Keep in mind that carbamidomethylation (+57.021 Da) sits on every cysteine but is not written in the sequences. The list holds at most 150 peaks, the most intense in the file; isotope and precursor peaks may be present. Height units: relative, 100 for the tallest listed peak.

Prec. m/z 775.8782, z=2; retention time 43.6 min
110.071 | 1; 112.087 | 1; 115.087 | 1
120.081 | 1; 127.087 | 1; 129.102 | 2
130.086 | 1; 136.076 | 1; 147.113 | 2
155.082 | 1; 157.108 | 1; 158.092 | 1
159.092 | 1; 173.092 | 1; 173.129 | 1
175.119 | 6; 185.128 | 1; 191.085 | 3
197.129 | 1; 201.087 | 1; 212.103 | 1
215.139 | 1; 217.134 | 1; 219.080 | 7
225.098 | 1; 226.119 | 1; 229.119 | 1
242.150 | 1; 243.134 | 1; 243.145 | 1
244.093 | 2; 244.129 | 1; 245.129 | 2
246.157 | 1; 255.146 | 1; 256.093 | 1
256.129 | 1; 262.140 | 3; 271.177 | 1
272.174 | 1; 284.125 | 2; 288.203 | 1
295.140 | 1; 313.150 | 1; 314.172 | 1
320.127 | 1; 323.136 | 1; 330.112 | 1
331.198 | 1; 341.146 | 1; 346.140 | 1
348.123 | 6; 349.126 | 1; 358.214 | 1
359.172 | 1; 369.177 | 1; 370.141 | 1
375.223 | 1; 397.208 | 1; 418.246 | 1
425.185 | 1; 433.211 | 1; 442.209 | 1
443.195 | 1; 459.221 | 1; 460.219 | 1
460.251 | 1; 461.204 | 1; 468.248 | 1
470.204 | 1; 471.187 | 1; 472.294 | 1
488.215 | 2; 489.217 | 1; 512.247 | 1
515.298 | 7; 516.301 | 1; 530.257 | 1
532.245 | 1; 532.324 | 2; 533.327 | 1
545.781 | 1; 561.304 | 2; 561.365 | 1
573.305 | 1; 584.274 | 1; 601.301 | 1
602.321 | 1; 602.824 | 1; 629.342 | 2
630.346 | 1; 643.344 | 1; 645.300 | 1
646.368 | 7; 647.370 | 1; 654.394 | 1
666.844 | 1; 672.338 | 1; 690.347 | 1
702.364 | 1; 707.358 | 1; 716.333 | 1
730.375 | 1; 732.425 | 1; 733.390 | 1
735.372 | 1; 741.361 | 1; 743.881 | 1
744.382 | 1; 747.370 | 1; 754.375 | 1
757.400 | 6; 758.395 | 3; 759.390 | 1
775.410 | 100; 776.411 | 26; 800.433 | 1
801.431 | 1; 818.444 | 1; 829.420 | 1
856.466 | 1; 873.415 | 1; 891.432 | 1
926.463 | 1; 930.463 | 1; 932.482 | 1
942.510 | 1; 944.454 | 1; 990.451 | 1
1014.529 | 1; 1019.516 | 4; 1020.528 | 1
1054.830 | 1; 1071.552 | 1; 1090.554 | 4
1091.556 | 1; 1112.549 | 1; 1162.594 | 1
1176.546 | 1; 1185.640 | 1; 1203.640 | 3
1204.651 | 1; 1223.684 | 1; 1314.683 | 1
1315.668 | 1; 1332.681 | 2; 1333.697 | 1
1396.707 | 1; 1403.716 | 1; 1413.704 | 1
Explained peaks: 129.10: y1-H2O | 130.09: y1-NH3 | 147.11: y1 | 155.08: b2-CH4SO | 159.09: immonium W | 191.09: a2 | 219.08: b2 | 244.13: y2-H2O | 262.14: y2 | 284.13: b3-CH4SO | 314.17: internal-AEL | 320.13: a3 | 330.11: b3-H2O | 348.12: b3 | 349.13: b3 13C | 375.22: y3 | 397.21: b4-CH4SO | 433.21: a4 | 443.20: b4-H2O | 459.22: internal-SNKE | 461.20: b4 | 468.25: b5-CH4SO | 532.25: b5 | 545.78: y9²⁺ | 561.30: y4 | 602.32: y10²⁺ | 602.82: y10²⁺ 13C | 666.84: y11²⁺ | 672.34: y5-H2O | 690.35: y5 | 702.36: y12²⁺ | 743.88: precursor-CH4SO²⁺ | 744.38: precursor-CH4SO²⁺ 13C | 800.43: y6-H2O | 818.44: y6 | 926.46: b9-CH4SO | 932.48: y7 | 990.45: b9 | 1019.52: y8 | 1020.53: y8 13C | 1090.55: y9 | 1091.56: y9 13C | 1176.55: b10 | 1203.64: y10 | 1204.65: y10 13C | 1332.68: y11 | 1403.72: y12
Sequence: M(+15.99)AELASNKEWLDK, high
Modified residues: oxidation on M1
Chemical formula: C67H107N17O23S
Mass error: -1.8 ppm
Intensity explained: 23%
Stretches of unproven order: none

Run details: The sample was sourced from Homo sapiens. Conditions of this sample: clinical group: histologically normal; time: adult; material: frontal cortex; extract: basic reversed-phase peptide fractionation; method: basic reversed-phase fractionation, LTQ Orbitrap Elite; fraction: 06. Which fragmentation method? HCD.